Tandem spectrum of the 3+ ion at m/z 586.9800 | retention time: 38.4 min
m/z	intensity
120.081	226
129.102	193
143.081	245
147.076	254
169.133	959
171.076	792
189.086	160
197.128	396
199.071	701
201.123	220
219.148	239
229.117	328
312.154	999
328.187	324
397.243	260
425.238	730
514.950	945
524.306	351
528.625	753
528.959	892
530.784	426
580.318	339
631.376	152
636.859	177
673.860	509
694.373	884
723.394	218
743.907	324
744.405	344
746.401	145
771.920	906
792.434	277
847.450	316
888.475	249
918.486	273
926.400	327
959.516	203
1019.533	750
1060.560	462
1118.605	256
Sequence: [+42.0106]-SSPVDLVTATDQKVEK
Probability correct: 0.90
Elemental formula: C75H127N19O29; Mass error: +7.6 ppm; Share of listed intensity explained: 45%; Species: Homo sapiens; Measured neutral mass: 1757.918 Da
Peak annotations: 312.154 int PVD | 514.950 y14^3 | 771.920 y14^2 | 1019.533 y9 | 425.238 int PVDL | 199.071 b2-18 | 673.860 y12^2 | 524.306 int PVDLV | 328.187 int VDL | 847.450 y7 | 918.486 y8 | 1118.605 y10 | 723.394 y13^2 | 129.102 y1-18 | 189.086 a2 | 631.376 y5 | 746.401 y6

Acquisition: Sample source (organism): Homo sapiens. The proteins underwent trypsin digestion. The method of fragmentation was HCD.